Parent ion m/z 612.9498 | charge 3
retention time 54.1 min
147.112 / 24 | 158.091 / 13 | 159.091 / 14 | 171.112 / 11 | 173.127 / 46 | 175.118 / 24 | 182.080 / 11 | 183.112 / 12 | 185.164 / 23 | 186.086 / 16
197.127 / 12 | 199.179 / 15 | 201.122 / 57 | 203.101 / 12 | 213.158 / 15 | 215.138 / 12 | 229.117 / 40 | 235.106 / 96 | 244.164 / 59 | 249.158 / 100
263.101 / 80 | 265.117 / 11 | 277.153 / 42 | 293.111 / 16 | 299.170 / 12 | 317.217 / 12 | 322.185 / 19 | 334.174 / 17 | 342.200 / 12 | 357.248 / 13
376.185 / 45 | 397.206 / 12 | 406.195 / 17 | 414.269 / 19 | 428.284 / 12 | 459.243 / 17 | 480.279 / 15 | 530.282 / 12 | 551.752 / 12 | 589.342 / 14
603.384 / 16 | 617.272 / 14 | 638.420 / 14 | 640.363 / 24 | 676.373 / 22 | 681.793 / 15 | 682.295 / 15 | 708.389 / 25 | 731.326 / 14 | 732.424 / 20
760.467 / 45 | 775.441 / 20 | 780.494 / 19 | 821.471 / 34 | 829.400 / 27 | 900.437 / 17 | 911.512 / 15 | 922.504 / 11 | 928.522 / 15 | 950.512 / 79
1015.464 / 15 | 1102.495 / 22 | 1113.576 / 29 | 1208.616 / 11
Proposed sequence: DFLVEMSDAGNQAHFR, confident, 99%
Modifications: none | Formula: C79H117N23O26S | Monoisotopic mass: 1835.8261 Da | Mass error: +0.8 ppm | Share of listed intensity explained: 30% | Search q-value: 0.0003 | Observed mass: 1835.828 Da | Stretches of unproven order: D1-F2, G10-Q12
Fragment matches:
147.112 / 24 "n/a" | 158.091 / 13 "y(1)-NH3+" | 159.091 / 14 "n/a" | 171.112 / 11 "n/a" | 173.127 / 46 "n/a" | 175.118 / 24 "y(1)+" | 182.080 / 11 "n/a" | 183.112 / 12 "n/a" | 185.164 / 23 "n/a" | 186.086 / 16 "n/a"
197.127 / 12 "n/a" | 199.179 / 15 "n/a" | 201.122 / 57 "n/a" | 203.101 / 12 "n/a" | 213.158 / 15 "n/a" | 215.138 / 12 "n/a" | 229.117 / 40 "n/a" | 235.106 / 96 "a(2)+" | 244.164 / 59 "n/a" | 249.158 / 100 "n/a"
263.101 / 80 "b(2)+" | 265.117 / 11 "n/a" | 277.153 / 42 "n/a" | 293.111 / 16 "n/a" | 299.170 / 12 "n/a" | 317.217 / 12 "n/a" | 322.185 / 19 "y(2)+" | 334.174 / 17 "n/a" | 342.200 / 12 "int LVE" | 357.248 / 13 "n/a"
376.185 / 45 "b(3)+" | 397.206 / 12 "n/a" | 406.195 / 17 "n/a" | 414.269 / 19 "n/a" | 428.284 / 12 "n/a" | 459.243 / 17 "y(3)+" | 480.279 / 15 "n/a" | 530.282 / 12 "y(4)+" | 551.752 / 12 "y(10)++" | 589.342 / 14 "n/a"
603.384 / 16 "n/a" | 617.272 / 14 "y(11)++" | 638.420 / 14 "n/a" | 640.363 / 24 "n/a" | 676.373 / 22 "n/a" | 681.793 / 15 "y(12)++" | 682.295 / 15 "y(12)++ isotope" | 708.389 / 25 "n/a" | 731.326 / 14 "y(13)++" | 732.424 / 20 "n/a"
760.467 / 45 "n/a" | 775.441 / 20 "n/a" | 780.494 / 19 "n/a" | 821.471 / 34 "n/a" | 829.400 / 27 "y(7)+" | 900.437 / 17 "y(8)+" | 911.512 / 15 "n/a" | 922.504 / 11 "n/a" | 928.522 / 15 "n/a" | 950.512 / 79 "n/a"
1015.464 / 15 "y(9)+" | 1102.495 / 22 "y(10)+" | 1113.576 / 29 "n/a" | 1208.616 / 11 "n/a"

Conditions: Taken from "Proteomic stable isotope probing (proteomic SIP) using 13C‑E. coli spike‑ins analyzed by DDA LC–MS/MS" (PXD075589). Sample details: organism: mouse gut microbiome with Escherichia coli spike-in; material: feces peptides spiked with E. coli peptides; treatment: 13C-labeled E. coli peptide spike-in; dose: 50 atom% 13C. The proteins had been digested by trypsin. Setup: Orbitrap Fusion, HCD.